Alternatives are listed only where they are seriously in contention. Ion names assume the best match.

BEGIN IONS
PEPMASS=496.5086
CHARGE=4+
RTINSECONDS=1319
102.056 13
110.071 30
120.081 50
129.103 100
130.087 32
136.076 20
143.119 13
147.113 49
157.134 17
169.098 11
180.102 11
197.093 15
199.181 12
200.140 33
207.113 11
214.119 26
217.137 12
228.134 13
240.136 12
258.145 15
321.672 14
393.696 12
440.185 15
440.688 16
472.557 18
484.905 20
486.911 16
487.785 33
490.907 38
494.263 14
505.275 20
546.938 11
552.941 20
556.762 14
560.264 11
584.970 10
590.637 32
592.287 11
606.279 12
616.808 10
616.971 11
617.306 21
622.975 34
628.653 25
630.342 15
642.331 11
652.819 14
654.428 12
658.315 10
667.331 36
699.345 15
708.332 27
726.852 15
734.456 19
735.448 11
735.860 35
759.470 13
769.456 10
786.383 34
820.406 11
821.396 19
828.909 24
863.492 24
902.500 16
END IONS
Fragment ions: y1 +K 147.113; y4 +SDR 505.275; y4^3+ 169.098; y5 +H 642.331; y5^2+ 321.672; y6 +G 699.345; y7 +S 786.383; y7^2+ 393.696; y10^2+ +EGF 560.264; y11^2+ +L 616.808; y12^2+ +T 667.331; y13^2+ +H 735.860; y13^3+ 490.907; y15^2+ +SV 828.909; y15^3+ 552.941; y16^3+ +L 590.637; y17^3+ +N 628.653; b2 +VN 214.119; y1-H2O 129.103; y1-NH3 130.087; y12-H2O^2+ 658.315; y13-H2O^2+ 726.852; y15-NH3^2+ 820.406; b2-NH3 197.093; internal-NL-CO 200.140; internal-NL 228.134; imm(E) 102.056; imm(H) 110.071; imm(F) 120.081
Proposed sequence: VNLSVHTLEGFSGHSDRK
Reliability: 99%
Close rivals: nothing close
PTMs: none
Elemental formula: C85H135N27O28
Calculated mass: 1981.9970 Da
Cleavages seen: 12 of 17
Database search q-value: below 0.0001
Species: Methanococcus maripaludis

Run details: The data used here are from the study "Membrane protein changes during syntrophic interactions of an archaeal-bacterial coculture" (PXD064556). Organisms in this study: Nitratidesulfovibrio vulgaris str. Hildenborough and Methanococcus maripaludis S2. Experimental condition: treatment: monoculture; material: whole cells; medium: CCMA medium, anaerobic, 37 °C; time: stationary phase. The proteins underwent trypsin digestion. Which instrument and fragmentation? Orbitrap Exploris 480 and HCD.